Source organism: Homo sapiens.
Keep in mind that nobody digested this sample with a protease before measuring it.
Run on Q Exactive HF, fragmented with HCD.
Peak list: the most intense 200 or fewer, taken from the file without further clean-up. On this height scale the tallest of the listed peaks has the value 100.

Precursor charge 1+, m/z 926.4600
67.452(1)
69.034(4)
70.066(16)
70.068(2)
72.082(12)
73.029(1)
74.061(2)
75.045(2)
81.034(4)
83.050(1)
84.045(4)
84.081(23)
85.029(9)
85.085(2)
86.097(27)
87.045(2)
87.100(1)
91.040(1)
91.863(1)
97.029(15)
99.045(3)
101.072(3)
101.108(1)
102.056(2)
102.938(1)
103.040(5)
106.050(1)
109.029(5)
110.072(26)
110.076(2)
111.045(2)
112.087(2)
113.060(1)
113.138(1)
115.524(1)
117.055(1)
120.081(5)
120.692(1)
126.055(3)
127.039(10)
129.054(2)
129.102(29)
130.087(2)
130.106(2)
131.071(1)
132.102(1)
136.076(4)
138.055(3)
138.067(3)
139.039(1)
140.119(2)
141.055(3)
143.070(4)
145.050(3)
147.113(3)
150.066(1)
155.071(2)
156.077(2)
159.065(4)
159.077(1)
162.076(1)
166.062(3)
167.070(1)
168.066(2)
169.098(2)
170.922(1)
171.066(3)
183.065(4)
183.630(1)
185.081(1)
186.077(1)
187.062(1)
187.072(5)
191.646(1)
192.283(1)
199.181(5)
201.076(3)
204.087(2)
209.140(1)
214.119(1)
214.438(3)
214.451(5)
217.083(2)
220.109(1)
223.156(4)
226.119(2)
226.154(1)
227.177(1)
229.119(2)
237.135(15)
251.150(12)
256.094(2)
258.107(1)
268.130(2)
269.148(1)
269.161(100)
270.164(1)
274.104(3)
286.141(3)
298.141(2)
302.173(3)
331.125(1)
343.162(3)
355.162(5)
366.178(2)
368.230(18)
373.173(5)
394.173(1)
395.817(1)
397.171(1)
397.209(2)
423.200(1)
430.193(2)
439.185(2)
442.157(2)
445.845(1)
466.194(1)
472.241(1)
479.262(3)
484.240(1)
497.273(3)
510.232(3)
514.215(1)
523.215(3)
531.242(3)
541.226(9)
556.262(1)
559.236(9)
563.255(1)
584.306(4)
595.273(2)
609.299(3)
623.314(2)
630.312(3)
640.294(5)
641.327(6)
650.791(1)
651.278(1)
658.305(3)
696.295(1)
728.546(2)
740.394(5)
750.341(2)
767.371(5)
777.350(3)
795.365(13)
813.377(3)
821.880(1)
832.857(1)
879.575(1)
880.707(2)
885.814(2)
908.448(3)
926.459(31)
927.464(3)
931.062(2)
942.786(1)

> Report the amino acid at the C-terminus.
Leucine or isoleucine, symbol L/I.

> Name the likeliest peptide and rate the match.
GEVGSEVHL - firm

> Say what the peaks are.
72.082 -> Imm-V, 84.045 -> Imm-E-H2O, 86.097 -> Imm-L/I, 87.100 -> Imm-L/I M+1, 102.056 -> Imm-E, 110.072 -> Imm-H, 132.102 -> y1, 159.077 -> a2, 187.072 -> b2, 209.140 -> internal VH-CO, 217.083 -> internal SE, 229.119 -> internal EV, 237.135 -> internal VH, 251.150 -> y2-H2O, 256.094 -> internal GSE-H2O, 269.161 -> y2, 270.164 -> y2 M+1, 274.104 -> internal GSE, 286.141 -> b3, 343.162 -> b4, 366.178 -> internal EVH, 368.230 -> y3, 373.173 -> internal EVGS, 430.193 -> b5, 479.262 -> y4-H2O, 497.273 -> y4, 531.242 -> a6, 541.226 -> b6-H2O, 559.236 -> b6, 584.306 -> y5, 623.314 -> y6-H2O, 630.312 -> a7, 640.294 -> b7-H2O, 641.327 -> y6, 658.305 -> b7, 740.394 -> y7, 767.371 -> a8, 777.350 -> b8-H2O, 795.365 -> b8, 908.448 -> p-H2O, 926.459 -> p, 927.464 -> p M+1

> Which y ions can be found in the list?
y1, y2, y3, y4, y5, y6 and y7.

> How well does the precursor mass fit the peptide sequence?
The calculated value is m/z 926.4578, and the resulting error is +2.4 ppm.

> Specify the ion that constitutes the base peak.
m/z 269.161 is labelled y2, which refers to the last 2 residues (HL), charge 1+.